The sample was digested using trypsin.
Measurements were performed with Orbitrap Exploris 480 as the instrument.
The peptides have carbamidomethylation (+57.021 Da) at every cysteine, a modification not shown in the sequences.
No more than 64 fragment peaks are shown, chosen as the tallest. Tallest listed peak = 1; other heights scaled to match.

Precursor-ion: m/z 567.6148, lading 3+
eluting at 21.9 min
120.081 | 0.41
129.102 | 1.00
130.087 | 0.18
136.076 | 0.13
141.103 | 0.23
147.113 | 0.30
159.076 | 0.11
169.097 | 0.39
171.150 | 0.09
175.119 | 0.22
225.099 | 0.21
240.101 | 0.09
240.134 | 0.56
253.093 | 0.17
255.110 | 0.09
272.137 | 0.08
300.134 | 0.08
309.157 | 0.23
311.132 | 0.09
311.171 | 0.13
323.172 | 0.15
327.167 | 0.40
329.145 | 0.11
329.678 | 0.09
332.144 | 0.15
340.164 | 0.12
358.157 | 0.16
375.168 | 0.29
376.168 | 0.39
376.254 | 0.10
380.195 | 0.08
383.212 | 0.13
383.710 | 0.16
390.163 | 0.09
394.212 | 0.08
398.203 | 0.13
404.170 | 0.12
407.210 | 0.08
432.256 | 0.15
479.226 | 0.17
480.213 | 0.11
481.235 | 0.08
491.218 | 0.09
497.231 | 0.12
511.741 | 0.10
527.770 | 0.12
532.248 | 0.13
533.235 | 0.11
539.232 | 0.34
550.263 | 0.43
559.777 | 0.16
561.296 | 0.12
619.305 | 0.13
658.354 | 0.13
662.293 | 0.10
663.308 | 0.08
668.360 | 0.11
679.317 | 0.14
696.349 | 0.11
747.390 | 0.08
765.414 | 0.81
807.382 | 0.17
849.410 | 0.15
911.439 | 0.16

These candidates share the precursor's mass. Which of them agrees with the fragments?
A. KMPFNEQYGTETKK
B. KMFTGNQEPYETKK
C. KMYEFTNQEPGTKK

Answer B: KMFTGNQEPYETKK.

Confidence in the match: almost certain, 99%
Labelled peaks:
129.102,y1-H2O
765.414,y6
120.081,immonium F
147.113,y1
130.087,y1-NH3
807.382,b7
559.777,y9-H2O++
679.317,b6
136.076,immonium Y
619.305,internal PYETK
383.212,y6++
340.164,b6++
668.360,y5
376.254,y3
662.293,b6-NH3
390.163,internal EPY
481.235,y12+++
407.210,b3